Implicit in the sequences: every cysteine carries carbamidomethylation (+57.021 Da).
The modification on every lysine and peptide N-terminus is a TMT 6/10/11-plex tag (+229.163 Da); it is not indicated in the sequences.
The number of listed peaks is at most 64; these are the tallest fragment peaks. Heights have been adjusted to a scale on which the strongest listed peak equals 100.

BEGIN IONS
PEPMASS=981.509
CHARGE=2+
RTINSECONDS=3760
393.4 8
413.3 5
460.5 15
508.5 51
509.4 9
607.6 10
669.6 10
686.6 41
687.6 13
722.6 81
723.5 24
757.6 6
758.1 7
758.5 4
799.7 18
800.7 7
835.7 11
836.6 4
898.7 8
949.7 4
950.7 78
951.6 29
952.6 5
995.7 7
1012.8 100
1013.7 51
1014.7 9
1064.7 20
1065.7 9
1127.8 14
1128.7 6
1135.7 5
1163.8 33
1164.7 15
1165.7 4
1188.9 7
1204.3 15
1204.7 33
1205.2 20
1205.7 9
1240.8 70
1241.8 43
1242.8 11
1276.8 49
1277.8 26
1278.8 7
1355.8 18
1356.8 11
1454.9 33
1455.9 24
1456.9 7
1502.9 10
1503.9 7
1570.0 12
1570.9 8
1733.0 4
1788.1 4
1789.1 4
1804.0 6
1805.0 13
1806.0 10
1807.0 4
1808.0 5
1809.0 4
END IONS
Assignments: 1012.8 is y8, 722.6 is b4, 950.7 is b6, 1240.8 is y10, 1013.7 is y8+i, 508.5 is b2, 1276.8 is b9, 1241.8 is y10+i, 686.6 is y5, 1454.9 is y12, 1163.8 is b8, 951.6 is b6+i, 1277.8 is b9+i, 723.5 is b4+i, 1455.9 is y12+i, 1064.7 is b7, 799.7 is y6, 1355.8 is y11, 1164.7 is b8+i, 460.5 is y3, 1127.8 is y9, 687.6 is y5+i, 1570.0 is y13, 1356.8 is y11+i, 835.7 is b5, 607.6 is b3, 1502.9 is b11, 669.6 is y5-NH3 or y11-H2O^2, 509.4 is b2+i, 1065.7 is b7+i, 1570.9 is y13+i, 393.4 is b1, 898.7 is y7, 995.7 is y8-NH3, 800.7 is y6+i, 1503.9 is b11+i, 1128.7 is y9+i, 1135.7 is a8, 1789.1 is b13+i, 1788.1 is b13, 836.6 is b5+i
Candidates:
  YDVDLDNVLPEWVR | 0.99
Monoisotopic mass: 1961.0097 Da
Explained intensity: 83%
Specificity: one end was not made by the enzyme
Residues the ladder does not order: P10-E11, W12-V13

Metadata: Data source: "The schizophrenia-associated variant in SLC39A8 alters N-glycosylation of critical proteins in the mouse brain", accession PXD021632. Cortex lysed in SDS, S-trap tryptic digestion, N-glycopeptide enrichment by HILIC and multi-lectin (ConA, WGA, RCA120), PNGase F deglycosylation, TMT 10-plex labelling, high-pH fractionation into 15 fractions, Orbitrap Fusion Lumos LC-MS/MS. Experimental condition: organism: Mus musculus; material: cerebral cortex; time: adult; extract: N-glycopeptides (HILIC and multi-lectin enrichment, PNGase F deglycosylated); fraction: 8. Proteins were cut into peptides with trypsin. Fragmentation was carried out by CID, with Orbitrap Fusion Lumos as the instrument. MS2 resolution: low (0.5 m/z tolerance).